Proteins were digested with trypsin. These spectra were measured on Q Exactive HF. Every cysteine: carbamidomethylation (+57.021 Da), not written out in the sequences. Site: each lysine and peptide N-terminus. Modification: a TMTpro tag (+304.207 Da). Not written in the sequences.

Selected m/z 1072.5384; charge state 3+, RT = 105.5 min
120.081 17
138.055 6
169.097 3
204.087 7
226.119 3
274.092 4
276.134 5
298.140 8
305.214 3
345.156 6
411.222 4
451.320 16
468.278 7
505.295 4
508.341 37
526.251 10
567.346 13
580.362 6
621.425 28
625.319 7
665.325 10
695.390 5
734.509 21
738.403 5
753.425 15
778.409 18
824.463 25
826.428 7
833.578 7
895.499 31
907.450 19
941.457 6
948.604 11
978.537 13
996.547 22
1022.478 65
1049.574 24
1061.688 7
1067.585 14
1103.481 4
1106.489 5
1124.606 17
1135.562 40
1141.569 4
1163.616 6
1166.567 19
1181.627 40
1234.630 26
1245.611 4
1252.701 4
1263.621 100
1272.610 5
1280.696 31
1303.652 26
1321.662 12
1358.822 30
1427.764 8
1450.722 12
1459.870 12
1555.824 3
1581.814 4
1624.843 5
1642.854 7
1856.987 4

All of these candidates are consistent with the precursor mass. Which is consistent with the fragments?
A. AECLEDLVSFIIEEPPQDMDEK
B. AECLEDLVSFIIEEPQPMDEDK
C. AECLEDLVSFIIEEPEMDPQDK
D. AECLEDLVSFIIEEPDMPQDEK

A: AECLEDLVSFIIEEPPQDMDEK. Matched b and y fragment ions: 16 for A, 14 for B, 12 for C and 14 for D.

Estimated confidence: 99%
Peaks accounted for: 451.320 y1 | 580.362 y2 | 695.390 y3 | 826.428 y4 | 941.457 y5 | 1166.567 y7 | 1263.621 y8 | 505.295 b2 | 665.325 b3 | 778.409 b4 | 907.450 b5 | 1022.478 b6 | 1135.562 b7 | 1234.630 b8 | 1321.662 b9 | 1581.814 b11 | 526.251 y6-H2O++ | 1245.611 y8-H2O | 1303.652 b9-H2O | 1450.722 b10-H2O | 226.119 int(PQ) | 120.081 imm F | 305.214 tag ion